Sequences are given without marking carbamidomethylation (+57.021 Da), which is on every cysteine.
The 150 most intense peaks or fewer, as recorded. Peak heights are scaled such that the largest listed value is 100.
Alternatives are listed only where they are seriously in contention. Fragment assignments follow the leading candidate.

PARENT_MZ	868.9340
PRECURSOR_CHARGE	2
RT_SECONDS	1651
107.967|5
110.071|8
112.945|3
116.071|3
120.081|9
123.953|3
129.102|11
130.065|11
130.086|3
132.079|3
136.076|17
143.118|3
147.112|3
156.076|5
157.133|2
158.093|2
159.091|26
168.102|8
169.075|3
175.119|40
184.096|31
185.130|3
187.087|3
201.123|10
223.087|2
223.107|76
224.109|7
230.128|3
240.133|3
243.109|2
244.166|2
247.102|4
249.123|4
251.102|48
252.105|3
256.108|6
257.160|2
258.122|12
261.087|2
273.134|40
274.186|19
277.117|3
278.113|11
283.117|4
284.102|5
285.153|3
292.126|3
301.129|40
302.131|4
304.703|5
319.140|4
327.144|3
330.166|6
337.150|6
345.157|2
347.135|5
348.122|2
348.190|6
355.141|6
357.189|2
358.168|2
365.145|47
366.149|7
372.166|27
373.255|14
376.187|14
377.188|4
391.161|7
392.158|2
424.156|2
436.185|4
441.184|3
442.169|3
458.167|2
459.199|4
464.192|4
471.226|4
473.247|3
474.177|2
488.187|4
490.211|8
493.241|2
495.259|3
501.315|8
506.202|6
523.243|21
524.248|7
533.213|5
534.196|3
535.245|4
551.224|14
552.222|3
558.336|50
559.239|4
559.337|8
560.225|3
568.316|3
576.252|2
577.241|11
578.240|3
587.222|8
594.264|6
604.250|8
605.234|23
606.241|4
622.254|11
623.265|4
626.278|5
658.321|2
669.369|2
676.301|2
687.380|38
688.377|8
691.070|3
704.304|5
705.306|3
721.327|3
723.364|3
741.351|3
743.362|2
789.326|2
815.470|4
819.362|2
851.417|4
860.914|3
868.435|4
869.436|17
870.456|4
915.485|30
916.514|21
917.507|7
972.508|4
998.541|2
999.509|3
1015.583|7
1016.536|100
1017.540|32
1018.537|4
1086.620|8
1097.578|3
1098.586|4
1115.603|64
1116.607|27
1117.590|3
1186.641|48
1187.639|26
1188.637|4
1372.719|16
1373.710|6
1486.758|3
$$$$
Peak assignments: 136.076 (Imm-Y), 158.093 (y1-NH3), 159.091 (Imm-W), 175.119 (y1), 201.123 (internal VT), 223.107 (a2), 224.109 (a2 13C), 230.128 (internal WA-CO), 251.102 (b2), 252.105 (b2 13C), 257.160 (y2-NH3), 258.122 (internal WA), 273.134 (internal NW-CO), 274.186 (y2), 278.113 (internal YN), 285.153 (internal GQV), 301.129 (internal NW), 302.131 (internal NW 13C), 330.166 (internal TK[+100.0160]), 337.150 (a3), 347.135 (b3-H2O), 348.122 (b3-NH3), 357.189 (internal WAV), 365.145 (b3), 366.149 (b3 13C), 372.166 (internal NWA), 373.255 (y3), 464.192 (internal YNW), 501.315 (y4), 533.213 (b4-H2O), 534.196 (b4-NH3), 551.224 (b4), 552.222 (b4 13C), 558.336 (y5), 559.337 (y5 13C), 604.250 (b5-H2O), 605.234 (b5-NH3), 606.241 (b5-NH3 13C), 669.369 (y6-H2O), 687.380 (y6), 688.377 (y6 13C), 704.304 (b6-NH3), 705.306 (b6-NH3 13C), 721.327 (b6), 915.485 (y7), 999.509 (y8-NH3), 1016.536 (y8), 1017.540 (y8 13C), 1018.537 (y8 13C2), 1098.586 (y9-NH3), 1115.603 (y9), 1116.607 (y9 13C), 1186.641 (y10), 1187.639 (y10 13C), 1188.637 (y10 13C2), 1372.719 (y11), 1373.710 (y11 13C), 1486.758 (y12)
Putative peptide: SYNWAVTK[+100.0160]EGQVVR
ID confidence: high
Mass error: +0.3 ppm
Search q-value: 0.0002
Taxon: Mus musculus

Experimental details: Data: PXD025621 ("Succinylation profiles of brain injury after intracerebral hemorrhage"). In terms of species, the sample is from Mus musculus. Protein digestion was performed with trypsin. Fragment spectra were generated by HCD and measured on Q Exactive HF.